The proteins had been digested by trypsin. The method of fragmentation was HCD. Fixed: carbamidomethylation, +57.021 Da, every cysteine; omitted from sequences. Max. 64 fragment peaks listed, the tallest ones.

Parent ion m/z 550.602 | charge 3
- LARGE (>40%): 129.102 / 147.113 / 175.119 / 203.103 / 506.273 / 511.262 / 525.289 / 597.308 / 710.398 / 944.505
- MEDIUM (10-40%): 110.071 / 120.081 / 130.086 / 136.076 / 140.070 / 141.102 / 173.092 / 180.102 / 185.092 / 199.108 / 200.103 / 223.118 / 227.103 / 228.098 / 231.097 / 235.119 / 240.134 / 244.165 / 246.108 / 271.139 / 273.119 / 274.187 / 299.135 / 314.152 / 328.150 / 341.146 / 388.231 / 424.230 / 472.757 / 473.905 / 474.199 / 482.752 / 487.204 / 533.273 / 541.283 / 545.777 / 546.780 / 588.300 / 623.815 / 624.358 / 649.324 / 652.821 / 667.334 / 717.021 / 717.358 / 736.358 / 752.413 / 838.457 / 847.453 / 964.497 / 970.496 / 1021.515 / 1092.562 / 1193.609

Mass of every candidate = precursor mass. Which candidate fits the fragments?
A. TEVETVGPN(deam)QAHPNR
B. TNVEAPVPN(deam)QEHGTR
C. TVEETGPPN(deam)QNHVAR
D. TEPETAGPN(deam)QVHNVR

Answer: D
Matching the b and y ions to the spectrum gives 3 for A, 1 for B, 2 for C and 16 for D.

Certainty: 95%
Annotated peaks: 110.071 immonium H; 175.119 y_1; 203.103 a_2; 231.097 b_2; 274.187 y_2; 328.150 b_3; 341.146 internal PN(deam)Q; 388.231 y_3; 473.905 y_13 3+; 482.752 y_8 2+; 511.262 y_9 2+; 525.289 y_4; 546.780 y_10 2+; 588.300 y_11-H2O 2+; 597.308 y_11 2+; 624.358 y_5; 652.821 y_12-H2O 2+; 752.413 y_6; 964.497 y_8; 1021.515 y_9; 1092.562 y_10; 1193.609 y_11